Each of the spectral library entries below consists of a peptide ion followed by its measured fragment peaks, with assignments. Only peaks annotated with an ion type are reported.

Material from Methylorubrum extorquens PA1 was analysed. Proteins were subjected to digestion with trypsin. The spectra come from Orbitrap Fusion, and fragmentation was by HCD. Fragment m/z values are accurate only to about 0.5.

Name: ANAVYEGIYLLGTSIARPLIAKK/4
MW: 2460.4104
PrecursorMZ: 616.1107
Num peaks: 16
129.2 9 y1-18 or b3(2+)
136.1 30 imm. Y
186.1 10 b2
257.1 9 b3
356.1 7 b4
505.5 7 y9(2+)
628.2 100 y12(2+)
675.6 8 y13-18(2+)
684.6 76 y13(2+)
705.3 8 b7
732.0 8 y14-18(2+)
741.2 21 y14(2+)
813.7 10 y15-18(2+)
822.8 28 y15(2+)
907.7 16 y17(2+)
981.5 12 b9
Match confidence: 99%

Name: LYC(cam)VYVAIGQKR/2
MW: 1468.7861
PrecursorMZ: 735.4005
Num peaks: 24
136.1 10 imm. Y
175.1 12 y1
249.0 28 a2
277.0 26 b2
336.7 7 y6(2+)
437.1 58 b3
438.1 8 b3 13C
467.8 18 y8(2+)
488.3 35 y4
517.4 10 y9(2+)
536.3 14 b4
597.5 57 y10(2+)
601.4 31 y5
672.5 99 y6
673.4 15 y6 13C
679.1 29 y11(2+)
771.5 55 y7
772.5 8 y7 13C
934.6 100 y8
935.6 32 y8 13C
1033.7 37 y9
1034.7 15 y9 13C
1193.7 16 y10
1194.7 15 y10 13C
Match confidence: 99%

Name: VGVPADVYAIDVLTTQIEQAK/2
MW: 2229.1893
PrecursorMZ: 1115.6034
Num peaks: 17
475.3 33 y4
539.3 55 b6
588.4 18 y5
610.4 22 a7
638.4 30 b7
716.4 20 y6
817.6 30 y7
918.5 34 y8
988.5 58 y18(2+)
1031.7 68 y9
1032.6 43 y9 13C
1130.6 36 y10
1245.7 100 y11
1246.8 66 y11 13C
1358.8 28 y12
1429.9 34 y13
1592.9 30 y14
Match confidence: 99%